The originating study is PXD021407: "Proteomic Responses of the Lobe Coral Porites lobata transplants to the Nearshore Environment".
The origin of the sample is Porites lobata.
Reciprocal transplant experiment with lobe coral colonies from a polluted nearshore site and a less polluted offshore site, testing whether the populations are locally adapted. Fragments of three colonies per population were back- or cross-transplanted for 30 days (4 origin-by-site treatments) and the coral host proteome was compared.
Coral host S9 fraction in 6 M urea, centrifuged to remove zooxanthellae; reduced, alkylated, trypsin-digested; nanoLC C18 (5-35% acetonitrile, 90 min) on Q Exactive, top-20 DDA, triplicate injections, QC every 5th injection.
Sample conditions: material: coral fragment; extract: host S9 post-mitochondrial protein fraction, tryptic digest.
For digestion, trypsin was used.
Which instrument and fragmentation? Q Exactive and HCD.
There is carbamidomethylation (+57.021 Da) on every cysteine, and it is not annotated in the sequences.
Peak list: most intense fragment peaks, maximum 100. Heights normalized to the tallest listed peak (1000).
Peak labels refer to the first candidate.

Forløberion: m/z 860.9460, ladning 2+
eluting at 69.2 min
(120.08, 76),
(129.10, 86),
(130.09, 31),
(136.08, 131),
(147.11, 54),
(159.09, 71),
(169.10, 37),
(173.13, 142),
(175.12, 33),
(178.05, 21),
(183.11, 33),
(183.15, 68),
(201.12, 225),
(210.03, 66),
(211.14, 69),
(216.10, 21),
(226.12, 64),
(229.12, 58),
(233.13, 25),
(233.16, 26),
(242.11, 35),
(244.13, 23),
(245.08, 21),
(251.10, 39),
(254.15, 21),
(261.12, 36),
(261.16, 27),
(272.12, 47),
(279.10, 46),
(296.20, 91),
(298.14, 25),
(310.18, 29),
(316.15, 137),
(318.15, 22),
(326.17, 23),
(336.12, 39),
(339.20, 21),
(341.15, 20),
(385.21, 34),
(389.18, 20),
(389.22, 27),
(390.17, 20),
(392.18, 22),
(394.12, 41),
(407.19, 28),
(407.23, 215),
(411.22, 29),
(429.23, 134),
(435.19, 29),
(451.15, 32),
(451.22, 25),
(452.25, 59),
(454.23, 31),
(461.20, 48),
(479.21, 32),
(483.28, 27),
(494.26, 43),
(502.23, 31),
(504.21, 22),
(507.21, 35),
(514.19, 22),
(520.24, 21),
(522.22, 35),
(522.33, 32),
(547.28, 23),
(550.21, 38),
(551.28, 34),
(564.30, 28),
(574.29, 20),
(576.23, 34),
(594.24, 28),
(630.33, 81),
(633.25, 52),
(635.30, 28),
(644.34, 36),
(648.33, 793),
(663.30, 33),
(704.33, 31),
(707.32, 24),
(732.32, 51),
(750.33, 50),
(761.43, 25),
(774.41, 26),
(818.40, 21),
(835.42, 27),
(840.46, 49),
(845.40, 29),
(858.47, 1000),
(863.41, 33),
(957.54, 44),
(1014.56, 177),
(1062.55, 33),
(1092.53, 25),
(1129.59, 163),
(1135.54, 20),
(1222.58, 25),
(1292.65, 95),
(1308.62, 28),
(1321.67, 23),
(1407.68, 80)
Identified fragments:
858.47: y8
648.33: y6
201.12: b2
407.23: y3
1014.56: y10
1129.59: y11
173.13: a2
316.15: int SLD
429.23: b4
136.08: imm(Y)
1292.65: y12
296.20: b3-H2O
129.10: y1-H2O
630.33: y6-H2O
1407.68: y13
211.14: int PL
183.15: int PL-CO
452.25: int PLPGS
229.12: int LD
147.11: y1
840.46: y8-H2O
272.12: int DGV
279.10: int DY
957.54: y9
494.26: y4
394.12: int DYD
251.10: int DY-CO
336.12: int YDG
261.12: int PY
507.21: int LDYD
242.11: int PGS
551.28: y5
183.11: b2-H2O
863.41: b8
479.21: int SLDY
451.15: int DYDG
502.23: int PGSPY
130.09: y1-NH3
435.19: int YDGV
411.22: b4-H2O
845.40: b8-H2O
310.18: y2
389.22: y3-H2O
835.42: a8
298.14: int SLD-H2O
233.13: int PY-CO
707.32: b6
392.18: int LDY
254.15: int GVP
574.29: b5-H2O
Best hit: LSLDYDGVPLPGSPYK
Est. probability: 0.99
Monoisotopic mass: 1719.8720 Da | Error: +3.2 ppm | Bonds covered: 13 of 15 | Specificity: one end was not made by the enzyme